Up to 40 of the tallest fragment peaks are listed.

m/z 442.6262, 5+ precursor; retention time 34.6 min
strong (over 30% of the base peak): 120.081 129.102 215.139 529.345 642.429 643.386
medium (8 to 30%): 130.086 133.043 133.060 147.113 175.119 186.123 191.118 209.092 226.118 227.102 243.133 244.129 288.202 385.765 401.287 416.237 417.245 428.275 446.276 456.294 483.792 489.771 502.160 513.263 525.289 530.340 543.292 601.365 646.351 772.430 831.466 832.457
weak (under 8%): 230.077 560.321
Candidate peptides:
1. KVFANPEDC(cam)VAFGKGENAKK (90%)
Elemental formula: C97H153N27O30S
Calculated mass: 2208.0997 Da
Bond coverage: 7 of 19
Taxon: Homo sapiens
Order not shown by the fragments: K1-A4, P6-V10, G13-K14, G15-K19
Fragment annotation:
147.113  y(1)
646.351  y(6)
831.466  y(8)
416.237  y(8) 2+
489.771  y(9) 2+
525.289  y(10) 2+
446.276  b(4)
560.321  b(5)
129.102  y(1)-H2O
130.086  y(1)-NH3
543.292  b(5)-NH3
502.160  internal PEDC(cam)
120.081  imm. F
133.043  imm. C(cam)

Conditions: The material is from Homo sapiens. Sample details: material: liver tissue; method: LC-MS/MS, Q Exactive HF. The peptides come from proteins digested with trypsin. Fragmentation was done with HCD.